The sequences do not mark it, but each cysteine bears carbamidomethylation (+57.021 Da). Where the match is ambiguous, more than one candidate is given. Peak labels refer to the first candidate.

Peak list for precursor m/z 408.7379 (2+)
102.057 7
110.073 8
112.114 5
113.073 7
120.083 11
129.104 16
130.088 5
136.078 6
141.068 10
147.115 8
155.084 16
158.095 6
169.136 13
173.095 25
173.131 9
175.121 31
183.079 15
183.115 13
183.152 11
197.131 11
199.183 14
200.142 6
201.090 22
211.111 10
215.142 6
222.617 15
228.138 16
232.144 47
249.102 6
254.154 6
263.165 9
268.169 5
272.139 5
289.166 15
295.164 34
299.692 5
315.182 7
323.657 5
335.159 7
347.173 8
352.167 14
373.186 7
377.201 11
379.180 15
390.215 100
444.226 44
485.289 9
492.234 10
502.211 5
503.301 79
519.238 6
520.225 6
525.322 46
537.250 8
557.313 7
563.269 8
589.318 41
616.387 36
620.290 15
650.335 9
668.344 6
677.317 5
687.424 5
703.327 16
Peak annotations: 175.121 y1 +R, 289.166 y2 +N, 390.215 y3 +T, 503.301 y4 +L, 616.387 y5 +L, 687.424 y6 +A, 201.090 b2 +EA, 158.095 y1-NH3, 272.139 y2-NH3, 373.186 y3-NH3, 485.289 y4-H2O, 299.692 y5-H2O++, 183.079 b2-H2O, 102.057 a1, 173.095 a2
Rank 1: EALLTNR
ID confidence: very strong, 99%
Precursor error: +13.6 ppm | Share of listed intensity explained: 37% | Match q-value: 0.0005 | Organism: Brochothrix thermosphacta
Probable second peptide in the scan: QHSTTILPDGR [z=3] - 232.144 y2, 347.173 y3, 444.226 y4, 557.313 y5, 668.344 b6

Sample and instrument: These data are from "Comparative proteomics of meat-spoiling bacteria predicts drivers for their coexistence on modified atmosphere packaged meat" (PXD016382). Sample details: material: bacterial cells; medium: meat simulation medium; time: exponential growth phase. Proteolysis was carried out with trypsin. Fragmentation was carried out by HCD, with Q Exactive HF-X as the instrument.